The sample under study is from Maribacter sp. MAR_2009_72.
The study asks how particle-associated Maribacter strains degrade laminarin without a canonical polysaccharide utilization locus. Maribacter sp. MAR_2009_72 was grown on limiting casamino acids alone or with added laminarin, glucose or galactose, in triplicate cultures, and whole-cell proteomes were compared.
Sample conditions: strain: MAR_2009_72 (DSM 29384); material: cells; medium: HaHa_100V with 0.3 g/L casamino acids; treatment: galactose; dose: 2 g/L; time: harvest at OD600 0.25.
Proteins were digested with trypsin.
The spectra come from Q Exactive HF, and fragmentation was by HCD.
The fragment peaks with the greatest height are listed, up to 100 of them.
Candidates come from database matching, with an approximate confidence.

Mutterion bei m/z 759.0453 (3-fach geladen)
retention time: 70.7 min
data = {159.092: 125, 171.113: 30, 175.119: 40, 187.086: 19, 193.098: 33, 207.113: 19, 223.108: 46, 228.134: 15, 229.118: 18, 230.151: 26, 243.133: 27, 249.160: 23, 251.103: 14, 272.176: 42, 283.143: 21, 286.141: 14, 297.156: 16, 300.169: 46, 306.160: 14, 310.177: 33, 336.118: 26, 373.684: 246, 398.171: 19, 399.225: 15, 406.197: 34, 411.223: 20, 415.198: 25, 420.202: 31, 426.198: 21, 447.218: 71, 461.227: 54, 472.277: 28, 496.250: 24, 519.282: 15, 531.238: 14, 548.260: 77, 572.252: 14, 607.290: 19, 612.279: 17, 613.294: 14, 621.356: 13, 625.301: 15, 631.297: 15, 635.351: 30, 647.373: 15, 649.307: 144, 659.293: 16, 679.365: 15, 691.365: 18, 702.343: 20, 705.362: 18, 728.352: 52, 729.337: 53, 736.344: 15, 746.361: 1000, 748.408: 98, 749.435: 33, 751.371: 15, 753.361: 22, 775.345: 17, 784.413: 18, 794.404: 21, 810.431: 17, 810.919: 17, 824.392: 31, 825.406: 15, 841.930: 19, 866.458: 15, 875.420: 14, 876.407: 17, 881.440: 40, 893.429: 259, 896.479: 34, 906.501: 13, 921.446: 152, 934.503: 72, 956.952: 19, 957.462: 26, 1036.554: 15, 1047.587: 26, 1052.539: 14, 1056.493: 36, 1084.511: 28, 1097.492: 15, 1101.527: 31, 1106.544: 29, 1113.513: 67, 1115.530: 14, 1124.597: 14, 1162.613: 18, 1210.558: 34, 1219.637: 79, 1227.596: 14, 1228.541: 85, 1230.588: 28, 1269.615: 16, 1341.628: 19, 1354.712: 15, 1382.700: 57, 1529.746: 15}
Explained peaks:
* 175.119 = y1+ +R
* 306.160 = y2+ +M
* 420.202 = y3+ +N
* 548.260 = y4+ +Q
* 649.307 = y5+ +T
* 746.361 = y6+ +P
* 373.684 = y6++
* 893.429 = y7+ +F
* 447.218 = y7++
* 1056.493 = y8+ +Y
* 1113.513 = y9+ +G
* 1228.541 = y10+ +D
* 1341.628 = y11+ +L
* 230.151 = b2+ +TK
* 472.277 = b4+ +LE
* 934.503 = b7+ +YIW
* 1047.587 = b8+ +L
* 1162.613 = b9+ +D
* 1219.637 = b10+ +G
* 1382.700 = b11+ +Y
* 531.238 = y4-NH3+
* 631.297 = y5-H2O+
* 728.352 = y6-H2O+
* 729.337 = y6-NH3+
* 875.420 = y7-H2O+
* 876.407 = y7-NH3+
* 1354.712 = a11+
* 229.118 = int. LD
* 243.133 = int. LE
* 272.176 = int. IW-CO
* 286.141 = int. LDG
* 300.169 = int. IW
* 336.118 = int. DGY
* 406.197 = int. LEY
* 415.198 = int. WLD
* 519.282 = int. LEYI
* 572.252 = int. PTQNM
* 159.092 = imm(W)
Peptide: TKLEYIWLDGYFPTQNMR
How sure: high, 99%
Molecular formula: C106H155N25O29S
Monoisotopic mass: 2274.1143 Da
Error: -0.1 ppm
Explained intensity: 66%
Cleavages seen: 13 of 17
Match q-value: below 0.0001
Measured neutral mass: 2274.114 Da